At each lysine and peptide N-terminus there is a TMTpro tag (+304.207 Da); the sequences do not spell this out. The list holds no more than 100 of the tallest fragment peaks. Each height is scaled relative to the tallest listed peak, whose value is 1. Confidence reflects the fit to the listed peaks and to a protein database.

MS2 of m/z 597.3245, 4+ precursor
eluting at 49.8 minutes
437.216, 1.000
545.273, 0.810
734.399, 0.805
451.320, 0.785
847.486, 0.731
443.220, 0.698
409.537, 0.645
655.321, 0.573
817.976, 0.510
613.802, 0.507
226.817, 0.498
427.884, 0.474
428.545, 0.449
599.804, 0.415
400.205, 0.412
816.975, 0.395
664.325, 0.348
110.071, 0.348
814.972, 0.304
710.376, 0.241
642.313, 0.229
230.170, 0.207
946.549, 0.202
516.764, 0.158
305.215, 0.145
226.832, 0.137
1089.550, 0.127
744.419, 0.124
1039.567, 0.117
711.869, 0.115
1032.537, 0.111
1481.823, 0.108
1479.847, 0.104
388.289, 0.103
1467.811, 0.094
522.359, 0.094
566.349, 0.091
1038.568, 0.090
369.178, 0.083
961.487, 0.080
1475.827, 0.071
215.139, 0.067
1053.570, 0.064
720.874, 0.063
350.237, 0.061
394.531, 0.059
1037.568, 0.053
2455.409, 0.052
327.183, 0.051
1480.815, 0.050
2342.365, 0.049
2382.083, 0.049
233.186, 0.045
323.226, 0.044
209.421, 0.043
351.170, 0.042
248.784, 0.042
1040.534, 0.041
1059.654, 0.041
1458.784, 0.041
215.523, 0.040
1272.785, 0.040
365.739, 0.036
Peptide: YQGGHNAGHTLVIN[Ammonia-loss]GEK (prob. 0.70)
Observed mass: 2385.269 Da
Explained peaks:
mz,ion
545.273,b8(2+)
734.399,y4
451.320,y1
847.486,y5
443.220,b10(3+)
409.537,b9(3+)
655.321,b10-18(2+)
613.802,b9(2+)
664.325,b10(2+)
110.071,imm(H)
710.376,b4
946.549,y6
516.764,b7(2+)
305.215,whole tag
1089.550,b8
711.869,b11-18(2+)
961.487,b6
215.139,int(TL)
720.874,b11(2+)
1059.654,y7

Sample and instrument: The proteins were cleaved with trypsin. Mass spectrometer used: Orbitrap Fusion Lumos.